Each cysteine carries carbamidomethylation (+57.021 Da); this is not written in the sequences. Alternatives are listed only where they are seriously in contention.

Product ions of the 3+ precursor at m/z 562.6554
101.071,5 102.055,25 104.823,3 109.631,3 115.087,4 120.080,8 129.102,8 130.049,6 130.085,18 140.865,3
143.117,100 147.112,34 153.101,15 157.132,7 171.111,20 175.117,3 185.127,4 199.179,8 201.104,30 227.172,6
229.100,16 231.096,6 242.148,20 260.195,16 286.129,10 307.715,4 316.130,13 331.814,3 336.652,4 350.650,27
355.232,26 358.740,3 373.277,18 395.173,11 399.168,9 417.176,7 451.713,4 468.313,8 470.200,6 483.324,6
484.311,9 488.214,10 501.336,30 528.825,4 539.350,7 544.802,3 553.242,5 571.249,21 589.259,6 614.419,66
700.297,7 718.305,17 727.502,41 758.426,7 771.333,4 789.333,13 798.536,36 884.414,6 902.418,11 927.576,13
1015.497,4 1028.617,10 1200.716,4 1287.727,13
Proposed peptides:
#1 GIPMSTATEALIQLIK: 99%
Modified residues: none | Monoisotopic mass: 1684.9433 Da | Error: +0.6 ppm | Share of listed intensity explained: 76% | Protein match: 4-hydroxy-3-methylbut-2-en-1-yl diphosphate synthase (ferredoxin), chloroplastic (AXG93_4874s1380, A0A176WGN2) | Taxon: Marchantia polymorpha | Measured neutral mass: 1684.944 Da
Explained peaks: 147.112: y1, 260.195: y2, 373.277: y3, 501.336: y4, 614.419: y5, 307.715: y5^2, 727.502: y6, 798.536: y7, 927.576: y8, 1028.617: y9, 1200.716: y11, 1287.727: y12, 758.426: y14^2, 171.111: b2, 129.102: y1-18, 130.085: y1-17, 483.324: y4-18, 484.311: y4-17, 153.101: b2-18, 143.117: a2, 157.132: internal AL-28, 185.127: internal AL, 199.179: internal LI-28, 201.104: internal PM-28, 227.172: internal LI, 229.100: internal PM, 231.096: internal TE, 242.148: internal IQ, 316.130: internal PMS, 355.232: internal LIQ, 417.176: internal PMST, 468.313: internal LIQL, 488.214: internal PMSTA, 589.259: internal PMSTAT, 101.071: Imm-Q, 102.055: Imm-E

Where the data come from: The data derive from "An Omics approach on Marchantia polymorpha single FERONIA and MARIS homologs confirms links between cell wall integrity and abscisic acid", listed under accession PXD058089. Sample species: Marchantia polymorpha. Conditions of this sample: run type: fraction series; material: thallus with rhizoids; pooled conditions: Tak-1, Tak-2, Mpfer-1, Mpmri-1; extract: strong cation exchange fractionation; fraction: SCX fraction 7. enzyme=trypsin. Mass spectrometer Q Exactive Plus, fragmentation HCD.